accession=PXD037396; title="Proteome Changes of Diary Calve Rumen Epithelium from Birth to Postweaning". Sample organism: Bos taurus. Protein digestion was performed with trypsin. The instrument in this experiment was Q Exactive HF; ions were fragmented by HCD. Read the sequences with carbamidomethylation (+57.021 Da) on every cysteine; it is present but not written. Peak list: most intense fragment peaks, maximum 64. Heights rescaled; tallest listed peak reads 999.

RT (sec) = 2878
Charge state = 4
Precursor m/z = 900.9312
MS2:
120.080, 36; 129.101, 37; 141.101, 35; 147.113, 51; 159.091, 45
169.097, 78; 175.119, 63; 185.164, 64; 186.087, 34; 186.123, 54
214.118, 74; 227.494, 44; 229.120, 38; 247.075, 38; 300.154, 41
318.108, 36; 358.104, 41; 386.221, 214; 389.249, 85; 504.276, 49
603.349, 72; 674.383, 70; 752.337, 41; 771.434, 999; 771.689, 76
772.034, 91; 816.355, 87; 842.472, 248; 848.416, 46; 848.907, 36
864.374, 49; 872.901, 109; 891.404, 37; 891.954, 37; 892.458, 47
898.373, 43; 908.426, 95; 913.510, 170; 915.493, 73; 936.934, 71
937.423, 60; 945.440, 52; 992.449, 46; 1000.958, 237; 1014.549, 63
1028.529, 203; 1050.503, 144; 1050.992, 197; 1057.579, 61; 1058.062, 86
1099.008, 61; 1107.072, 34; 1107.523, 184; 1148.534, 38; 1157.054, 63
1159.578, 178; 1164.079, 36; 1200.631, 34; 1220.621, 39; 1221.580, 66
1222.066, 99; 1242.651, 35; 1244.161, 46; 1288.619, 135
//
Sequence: KNHEEEMKEFSNQLAGQVNVEMDAAPAVDLTR
Est. probability: 99%
PTMs: none | Monoisotopic mass: 3599.6984 Da | Intensity explained: 73% | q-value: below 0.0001 | Species: Bos taurus
Peaks accounted for: 175.119: y1 | 389.249: y3 | 504.276: y4 | 603.349: y5 | 674.383: y6 | 771.434: y7 | 386.221: y7(2+) | 842.472: y8 | 913.510: y9 | 1028.529: y10 | 1159.578: y11 | 1288.619: y12 | 898.373: b7 | 752.337: b12(2+) | 816.355: b13(2+) | 872.901: b14(2+) | 908.426: b15(2+) | 936.934: b16(2+) | 1000.958: b17(2+) | 1050.503: b18(2+) | 1107.523: b19(2+) | 1157.054: b20(2+) | 771.689: b20(3+) | 1221.580: b21(2+) | 186.123: y3-H2O(2+) | 864.374: b14-NH3(2+) | 992.449: b17-NH3(2+) | 1099.008: b19-NH3(2+) | 1148.534: b20-NH3(2+) | 141.101: int AP-CO | 169.097: int AP | 186.087: int GQ | 214.118: int VN | 229.120: int VE | 247.075: int MD | 120.080: imm F